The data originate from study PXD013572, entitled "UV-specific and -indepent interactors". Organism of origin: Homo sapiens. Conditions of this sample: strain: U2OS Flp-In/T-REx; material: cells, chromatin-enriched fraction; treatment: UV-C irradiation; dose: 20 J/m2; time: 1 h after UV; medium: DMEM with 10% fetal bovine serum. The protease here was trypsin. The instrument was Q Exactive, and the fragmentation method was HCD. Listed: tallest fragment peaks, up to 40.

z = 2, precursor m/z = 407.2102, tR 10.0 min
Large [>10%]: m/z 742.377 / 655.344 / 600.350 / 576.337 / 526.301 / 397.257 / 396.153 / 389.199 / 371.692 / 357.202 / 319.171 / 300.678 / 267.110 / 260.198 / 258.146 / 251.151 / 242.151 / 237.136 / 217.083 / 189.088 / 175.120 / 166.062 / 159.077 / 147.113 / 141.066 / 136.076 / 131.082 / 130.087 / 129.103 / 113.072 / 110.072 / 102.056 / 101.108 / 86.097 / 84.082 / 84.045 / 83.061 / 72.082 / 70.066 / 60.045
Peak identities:
147.113 → y1
260.198 → y2
397.257 → y3
526.301 → y4
655.344 → y5
742.377 → y6
371.692 → y6++
159.077 → b2
129.103 → y1-H2O
130.087 → y1-NH3
319.171 → y5-H2O++
141.066 → b2-H2O
131.082 → a2
189.088 → internal SE-CO
217.083 → internal SE
251.151 → internal HL
267.110 → internal EH
396.153 → internal EEH
60.045 → imm S
84.045 → imm E-H2O
84.082 → imm K-NH3
86.097 → imm L/I
101.108 → imm K
102.056 → imm E
110.072 → imm H
Match: ASEEHLK
Match confidence: 0.99
Modifications: none | Formula: C34H56N10O13 | Monoisotopic mass: 812.4028 Da | Intensity explained: 73% | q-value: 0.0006 | Neutral mass: 812.406 Da | Order taken from the database: none